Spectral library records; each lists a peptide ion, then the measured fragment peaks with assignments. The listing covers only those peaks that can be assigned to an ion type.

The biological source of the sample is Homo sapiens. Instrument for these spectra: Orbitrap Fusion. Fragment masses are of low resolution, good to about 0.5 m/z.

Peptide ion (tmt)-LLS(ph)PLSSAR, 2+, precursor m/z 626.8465
333.22	7	y3
343.17	14	b1
402.27	6	y4-H2O
420.21	11	y4
456.22	17	b2
525.31	100	b3-H3PO4
605.14	10	b3-H2O
612.25	25	y6-H2O
617.72	79	precursor-H2O 2+
630.26	12	y6
699.24	15	y7-H3PO4
735.41	17	b5-H3PO4
812.41	26	y8-H3PO4
822.47	7	b6-H3PO4
833.36	7	b5
902.36	9	b6-H2O
909.49	6	b7-H3PO4
980.51	9	b8-H3PO4
Posterior probability: 0.98

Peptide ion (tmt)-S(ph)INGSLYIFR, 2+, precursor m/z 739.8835
711.23	58	y5
731.01	100	precursor-H2O 2+
855.34	9	y7
969.40	16	y8
1082.56	18	y9
1206.50	19	b9-H3PO4
Posterior probability: 0.98